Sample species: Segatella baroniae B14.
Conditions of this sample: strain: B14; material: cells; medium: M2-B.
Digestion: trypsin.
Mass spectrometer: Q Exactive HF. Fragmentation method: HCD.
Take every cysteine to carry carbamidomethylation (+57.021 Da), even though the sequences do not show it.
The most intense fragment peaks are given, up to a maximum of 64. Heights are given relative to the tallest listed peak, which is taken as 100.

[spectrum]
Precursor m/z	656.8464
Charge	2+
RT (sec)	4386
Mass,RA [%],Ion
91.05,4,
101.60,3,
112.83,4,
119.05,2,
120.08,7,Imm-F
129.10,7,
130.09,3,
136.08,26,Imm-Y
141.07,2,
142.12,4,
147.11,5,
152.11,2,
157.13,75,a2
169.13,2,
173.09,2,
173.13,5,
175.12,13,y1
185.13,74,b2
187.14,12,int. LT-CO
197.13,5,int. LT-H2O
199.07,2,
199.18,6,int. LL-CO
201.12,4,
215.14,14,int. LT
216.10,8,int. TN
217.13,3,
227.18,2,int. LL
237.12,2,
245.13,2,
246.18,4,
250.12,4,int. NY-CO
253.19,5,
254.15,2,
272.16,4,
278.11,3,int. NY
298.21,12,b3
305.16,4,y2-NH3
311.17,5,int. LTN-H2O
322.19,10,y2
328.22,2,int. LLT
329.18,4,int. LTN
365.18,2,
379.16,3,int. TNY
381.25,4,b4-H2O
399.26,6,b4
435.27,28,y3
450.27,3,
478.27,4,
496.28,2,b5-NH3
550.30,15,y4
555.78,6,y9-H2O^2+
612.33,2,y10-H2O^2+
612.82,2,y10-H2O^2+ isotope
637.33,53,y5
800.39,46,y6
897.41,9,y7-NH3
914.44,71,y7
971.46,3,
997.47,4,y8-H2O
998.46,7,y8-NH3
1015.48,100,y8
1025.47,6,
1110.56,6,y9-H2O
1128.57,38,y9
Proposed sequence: ALLTNYSDIFR
Reliability: very strong
Modified residues: none
Monoisotopic mass: 1311.6823 Da
Error: -3.1 ppm
Explained intensity: 88%
Cleavages seen: 9 of 10
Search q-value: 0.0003
Measured neutral mass: 1311.678 Da
Stretches of unproven order: A1-L2